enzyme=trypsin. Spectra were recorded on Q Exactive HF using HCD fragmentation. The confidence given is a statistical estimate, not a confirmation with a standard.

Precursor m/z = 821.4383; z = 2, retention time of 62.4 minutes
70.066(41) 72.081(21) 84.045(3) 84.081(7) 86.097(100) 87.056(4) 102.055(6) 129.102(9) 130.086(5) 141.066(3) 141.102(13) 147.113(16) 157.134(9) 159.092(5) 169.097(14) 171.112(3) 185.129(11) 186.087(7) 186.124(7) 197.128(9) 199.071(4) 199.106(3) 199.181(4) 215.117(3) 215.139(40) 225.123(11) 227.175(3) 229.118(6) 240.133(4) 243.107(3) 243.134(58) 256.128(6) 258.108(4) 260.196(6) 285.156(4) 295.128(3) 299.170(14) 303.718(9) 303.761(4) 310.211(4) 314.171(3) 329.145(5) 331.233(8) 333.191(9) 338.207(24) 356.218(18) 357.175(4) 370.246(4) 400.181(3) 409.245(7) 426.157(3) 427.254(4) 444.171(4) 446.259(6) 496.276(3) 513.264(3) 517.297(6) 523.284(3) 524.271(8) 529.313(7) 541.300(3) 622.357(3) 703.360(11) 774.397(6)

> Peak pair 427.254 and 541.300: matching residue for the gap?
It works out to 114.046, which fits asparagine (N) (residue mass 114.043).

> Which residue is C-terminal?
The residue is lysine (K).

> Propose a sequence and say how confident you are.
ELLANVDLAGEADALK
Posterior probability: 99%

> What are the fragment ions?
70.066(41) [?] 72.081(21) [immonium V] 84.045(3) [immonium E-H2O] 84.081(7) [immonium K-NH3] 86.097(100) [immonium L/I] 87.056(4) [immonium N] 102.055(6) [a1] 129.102(9) [y1-H2O] 130.086(5) [y1-NH3] 141.066(3) [?] 141.102(13) [?] 147.113(16) [y1] 157.134(9) [LA-CO internal] 159.092(5) [?] 169.097(14) [?] 171.112(3) [?] 185.129(11) [LA internal] 186.087(7) [AN internal] 186.124(7) [?] 197.128(9) [?] 199.071(4) [?] 199.106(3) [?] 199.181(4) [LL-CO internal] 215.117(3) [?] 215.139(40) [a2] 225.123(11) [b2-H2O] 227.175(3) [LL internal] 229.118(6) [DL internal] 240.133(4) [?] 243.107(3) [?] 243.134(58) [b2] 256.128(6) [?] 258.108(4) [AGE internal] 260.196(6) [y2] 285.156(4) [ANV internal] 295.128(3) [?] 299.170(14) [LAN internal] 303.718(9) [?] 303.761(4) [?] 310.211(4) [?] 314.171(3) [?] 329.145(5) [NVD internal] 331.233(8) [y3] 333.191(9) [?] 338.207(24) [b3-H2O] 356.218(18) [b3] 357.175(4) [DLAG internal] 370.246(4) [?] 400.181(3) [ANVD internal] 409.245(7) [b4-H2O] 426.157(3) [?] 427.254(4) [b4] 444.171(4) [?] 446.259(6) [y4] 496.276(3) [?] 513.264(3) [?] 517.297(6) [y5] 523.284(3) [b5-H2O] 524.271(8) [b5-NH3] 529.313(7) [?] 541.300(3) [b5] 622.357(3) [b6-H2O] 703.360(11) [y7] 774.397(6) [y8]

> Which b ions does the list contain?
b2, b3, b4 and b5.

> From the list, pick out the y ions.
y1, y2, y3, y4, y5, y7 and y8.